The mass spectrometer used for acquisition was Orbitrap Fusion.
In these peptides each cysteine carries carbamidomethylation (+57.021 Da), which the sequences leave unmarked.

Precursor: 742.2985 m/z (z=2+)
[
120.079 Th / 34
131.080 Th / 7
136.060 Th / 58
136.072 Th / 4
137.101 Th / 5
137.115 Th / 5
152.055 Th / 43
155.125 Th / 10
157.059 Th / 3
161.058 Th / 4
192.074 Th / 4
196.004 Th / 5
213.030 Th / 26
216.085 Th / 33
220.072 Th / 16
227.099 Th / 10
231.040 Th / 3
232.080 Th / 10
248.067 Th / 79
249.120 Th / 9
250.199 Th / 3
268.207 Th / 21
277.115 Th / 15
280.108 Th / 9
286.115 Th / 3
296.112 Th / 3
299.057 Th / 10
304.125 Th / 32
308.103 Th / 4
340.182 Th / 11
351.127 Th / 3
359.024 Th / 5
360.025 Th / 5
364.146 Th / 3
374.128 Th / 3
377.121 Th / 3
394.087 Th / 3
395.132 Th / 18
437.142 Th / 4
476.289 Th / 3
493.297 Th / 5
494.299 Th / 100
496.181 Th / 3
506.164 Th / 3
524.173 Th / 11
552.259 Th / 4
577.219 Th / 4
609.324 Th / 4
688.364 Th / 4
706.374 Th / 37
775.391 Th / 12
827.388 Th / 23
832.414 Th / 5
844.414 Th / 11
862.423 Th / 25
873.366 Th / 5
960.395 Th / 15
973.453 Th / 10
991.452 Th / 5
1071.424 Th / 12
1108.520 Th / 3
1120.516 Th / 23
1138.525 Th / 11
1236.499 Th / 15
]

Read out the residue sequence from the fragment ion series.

A precursor at m/z 742.2985 with charge 2+ means a neutral mass of 1482.582 Da.

y series, reading in from the C-terminus, initial value water plus a proton (19.018):
y1 155.125: +136.107 = K(+8.01)
y2 268.207: +113.082 = L/I
y4 494.299: +226.092 = a mass that would fit E + P
y5 609.324: +115.025 = D
y6 706.374: +97.050 = P
y7 873.366: +166.992 = S(+79.97)
y8 960.395: +87.029 = S
y10 1236.499: +276.104 = a mass that would fit E + F
Gap from the last y ion to MH+: 247.09 = an unassigned stretch

The b ions, taken from the N-terminus, build up from a proton (1.007):
b2 248.067: +247.060 = a mass that would fit C(+57.02) + S
b3 395.132: +147.065 = F
b4 524.173: +129.041 = E

What the steps support is (247.060 Da)FESS[Phospho]PD(226.092 Da)LK[Label:13C(6)15N(2)]; they leave the rest open. Read L as L or I.

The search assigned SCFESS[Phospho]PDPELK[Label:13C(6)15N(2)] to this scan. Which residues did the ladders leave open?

SC[Carbamidomethyl] accounts for the 247.060 gap (calc. 247.063).
PE accounts for the 226.092 gap (calc. 226.095).
Its calculated mass is 1482.583 Da, and the precursor gives 1482.582.

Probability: 0.99
Peak identities:
| m/z | ion |
|---|---|
| 155.13 | y1 |
| 268.21 | y2 |
| 494.30 | y4 |
| 609.32 | y5 |
| 706.37 | y6 |
| 873.37 | y7 |
| 960.40 | y8 |
| 1236.50 | y10 |
| 248.07 | b2 |
| 395.13 | b3 |
| 524.17 | b4 |
| 137.12 | y1-H2O |
| 250.20 | y2-H2O |
| 476.29 | y4-H2O |
| 688.36 | y6-H2O |
| 775.39 | y7-H3PO4 |
| 862.42 | y8-H3PO4 |
| 1071.42 | y9-H2O |
| 1138.53 | y10-H3PO4 |
| 377.12 | b3-H2O |
| 506.16 | b4-H2O |
| 220.07 | a2 |
| 496.18 | a4 |
| 227.10 | int. PE |
| 249.12 | int. FE-CO |
| 277.12 | int. FE |
| 280.11 | int. CF-CO |
| 308.10 | int. CF |
| 340.18 | int. PEL |
| 364.15 | int. FES |
| 437.14 | int. CFE |
| 552.26 | int. PDPEL |
| 120.08 | imm(F) |